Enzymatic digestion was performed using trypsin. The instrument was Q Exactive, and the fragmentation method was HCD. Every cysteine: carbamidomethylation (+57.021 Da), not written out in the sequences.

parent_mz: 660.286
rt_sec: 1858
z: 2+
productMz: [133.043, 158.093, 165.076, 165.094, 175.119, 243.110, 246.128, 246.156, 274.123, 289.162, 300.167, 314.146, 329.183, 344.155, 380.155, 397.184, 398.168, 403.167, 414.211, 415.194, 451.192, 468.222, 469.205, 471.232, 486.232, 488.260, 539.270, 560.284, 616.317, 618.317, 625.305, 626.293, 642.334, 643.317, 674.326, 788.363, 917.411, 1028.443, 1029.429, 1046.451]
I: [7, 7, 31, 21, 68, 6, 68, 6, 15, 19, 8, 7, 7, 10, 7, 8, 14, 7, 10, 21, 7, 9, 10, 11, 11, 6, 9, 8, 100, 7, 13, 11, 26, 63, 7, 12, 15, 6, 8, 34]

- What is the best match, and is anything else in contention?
  CIEENNGVDNR
Estimated probability: 99%

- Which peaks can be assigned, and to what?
  133.043: a1, 158.093: y1-NH3, 175.119: y1, 246.128: a2, 274.123: b2, 289.162: y2, 403.167: b3, 486.232: y4-NH3, 560.284: y5, 674.326: y6, 788.363: y7, 917.411: y8, 1028.443: y9-H2O, 1029.429: y9-NH3, 1046.451: y9

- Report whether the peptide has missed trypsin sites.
  Missed sites: 0.

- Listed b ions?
  b2 and b3.